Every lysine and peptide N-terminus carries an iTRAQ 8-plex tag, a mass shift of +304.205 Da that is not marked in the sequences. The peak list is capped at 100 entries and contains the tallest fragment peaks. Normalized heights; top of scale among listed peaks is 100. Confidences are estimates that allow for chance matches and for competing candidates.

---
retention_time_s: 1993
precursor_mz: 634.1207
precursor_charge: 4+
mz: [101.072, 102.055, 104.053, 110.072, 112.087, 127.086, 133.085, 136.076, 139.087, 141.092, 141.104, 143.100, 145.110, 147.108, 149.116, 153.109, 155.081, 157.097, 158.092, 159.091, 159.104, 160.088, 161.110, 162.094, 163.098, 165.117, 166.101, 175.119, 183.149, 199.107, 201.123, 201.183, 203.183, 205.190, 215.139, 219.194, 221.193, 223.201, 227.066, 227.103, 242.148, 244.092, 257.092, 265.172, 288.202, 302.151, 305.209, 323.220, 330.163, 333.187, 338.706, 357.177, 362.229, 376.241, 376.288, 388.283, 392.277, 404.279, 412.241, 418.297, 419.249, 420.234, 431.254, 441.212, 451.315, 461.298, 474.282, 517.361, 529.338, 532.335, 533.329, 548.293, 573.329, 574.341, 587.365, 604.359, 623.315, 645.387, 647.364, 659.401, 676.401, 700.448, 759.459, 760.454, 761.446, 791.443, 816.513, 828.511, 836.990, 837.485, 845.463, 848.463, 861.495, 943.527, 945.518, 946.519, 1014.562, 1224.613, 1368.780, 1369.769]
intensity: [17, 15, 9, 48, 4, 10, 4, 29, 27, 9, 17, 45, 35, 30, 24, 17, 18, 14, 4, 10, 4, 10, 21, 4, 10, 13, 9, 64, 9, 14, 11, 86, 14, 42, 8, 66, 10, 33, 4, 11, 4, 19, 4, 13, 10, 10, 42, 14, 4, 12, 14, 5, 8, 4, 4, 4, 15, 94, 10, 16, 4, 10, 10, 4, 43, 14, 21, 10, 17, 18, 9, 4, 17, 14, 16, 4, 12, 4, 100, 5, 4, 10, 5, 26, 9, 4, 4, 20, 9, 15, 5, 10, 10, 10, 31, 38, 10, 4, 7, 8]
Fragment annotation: y1 = 175.119, y2 = 288.202, y3 = 474.282, y4 = 587.365, y5 = 700.448, y6 = 828.511, y7 = 943.527, y8 = 1014.562, y11++ = 836.990, b1 = 404.279, b2 = 532.335, b3 = 647.364, b4 = 760.454, b5 = 861.495, y1-NH3 = 158.092, a1 = 376.288, internal DLT = 330.163, internal QDL = 357.177, internal PEK = 659.401, internal PEKAD = 845.463, imm. Q = 101.072, imm. E = 102.055, imm. R-NH3 = 112.087, imm. W = 159.091, intact tag = 305.209, y11++ isotope = 837.485
ID: VQDLTPEKADQLIWLR
Estimated probability: 99%
Close rivals: nothing close
PTMs: only the fixed ones | Monoisotopic mass: 2532.4525 Da | Intensity explained: 32% | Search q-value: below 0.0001 | Neutral mass: 2532.454 Da | Order not shown by the fragments: P6-K8

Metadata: Taxon: Acanthochromis polyacanthus. Digestion was done with trypsin. Spectrometer: Q Exactive HF.